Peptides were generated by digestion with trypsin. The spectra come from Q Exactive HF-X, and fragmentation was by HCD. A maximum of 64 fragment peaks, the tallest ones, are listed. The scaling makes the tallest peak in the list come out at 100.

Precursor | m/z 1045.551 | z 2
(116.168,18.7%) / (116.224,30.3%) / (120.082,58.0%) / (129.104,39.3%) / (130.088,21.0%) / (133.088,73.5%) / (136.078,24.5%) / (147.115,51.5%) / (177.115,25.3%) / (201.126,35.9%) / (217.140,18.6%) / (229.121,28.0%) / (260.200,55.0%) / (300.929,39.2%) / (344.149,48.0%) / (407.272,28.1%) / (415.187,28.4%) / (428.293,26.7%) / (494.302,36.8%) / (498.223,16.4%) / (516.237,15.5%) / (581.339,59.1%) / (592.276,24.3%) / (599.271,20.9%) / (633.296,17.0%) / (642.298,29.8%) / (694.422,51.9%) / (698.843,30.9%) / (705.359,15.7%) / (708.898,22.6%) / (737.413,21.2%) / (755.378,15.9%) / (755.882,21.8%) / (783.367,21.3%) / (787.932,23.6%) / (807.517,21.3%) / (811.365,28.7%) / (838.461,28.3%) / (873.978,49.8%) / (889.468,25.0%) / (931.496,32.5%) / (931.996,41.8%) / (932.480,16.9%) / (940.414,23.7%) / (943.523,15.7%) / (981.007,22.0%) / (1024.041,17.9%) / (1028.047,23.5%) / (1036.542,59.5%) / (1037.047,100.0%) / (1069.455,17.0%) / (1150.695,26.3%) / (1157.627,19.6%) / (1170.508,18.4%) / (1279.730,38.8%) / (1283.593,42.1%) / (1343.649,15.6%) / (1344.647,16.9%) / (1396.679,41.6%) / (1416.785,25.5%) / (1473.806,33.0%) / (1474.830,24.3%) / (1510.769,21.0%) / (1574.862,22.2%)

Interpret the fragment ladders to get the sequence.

The precursor m/z of 1045.551 at charge 2+ translates to a neutral mass of 2089.087 Da.

The y-ion series, read from the C-terminus, with a start of 19.018 (water plus a proton):
y1 147.115: +128.097 = K
y2 260.200: +113.085 = L/I
y3 407.272: +147.072 = F
y4 494.302: +87.030 = S
y5 581.339: +87.037 = S
y6 694.422: +113.083 = L/I
y7 807.517: +113.095 = L/I
y 1150.695: +343.178 = a stretch that the mass alone does not identify
y 1279.730: +129.035 = E
y 1416.785: +137.055 = H
y 1473.806: +57.021 = G
y 1574.862: +101.056 = T
From the final y ion to the full peptide (MH+): 515.23 = a stretch that the mass alone does not identify

The b ladder begins at 1.007 (a proton) and is read from the N-terminus:
b2 229.121: +228.114 = a gap, perhaps D + L/I, or E + V
b3 344.149: +115.028 = D
b4 415.187: +71.038 = A
b5 516.237: +101.050 = T
b 811.365: +295.128 = a stretch that the mass alone does not identify
b 940.414: +129.049 = E
b 1069.455: +129.041 = E
b 1170.508: +101.053 = T
b 1283.593: +113.085 = L/I
b 1396.679: +113.086 = L/I

Combined: (228.114 Da)DATTGHEETLLLSSFLK. These steps give only the mass of each gap. L = Leu or Ile.

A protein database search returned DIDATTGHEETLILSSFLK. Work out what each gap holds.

DI weighs 228.111, for the gap of 228.114.
The whole peptide comes to 2089.058 Da, against 2089.087 measured.

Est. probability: 99%
Explained peaks: 147.115 = y1; 260.200 = y2; 407.272 = y3; 494.302 = y4; 581.339 = y5; 694.422 = y6; 807.517 = y7; 1150.695 = y10; 1279.730 = y11; 1416.785 = y12; 708.898 = y12 2+; 1473.806 = y13; 737.413 = y13 2+; 1574.862 = y14; 787.932 = y14 2+; 838.461 = y15 2+; 873.978 = y16 2+; 931.496 = y17 2+; 229.121 = b2; 344.149 = b3; 415.187 = b4; 516.237 = b5; 811.365 = b8; 940.414 = b9; 1069.455 = b10; 1170.508 = b11; 1283.593 = b12; 642.298 = b12 2+; 1396.679 = b13; 698.843 = b13 2+; 755.378 = b14 2+; 129.104 = y1-H2O; 130.088 = y1-NH3; 498.223 = b5-H2O; 599.271 = b6-H2O; 633.296 = b12-H2O 2+; 201.126 = a2; 783.367 = a8; 1036.542 = precursor-H2O 2+; 1037.047 = precursor-NH3 2+; 120.082 = Imm-F; 755.882 = b14 2+ isotope; 931.996 = y17 2+ isotope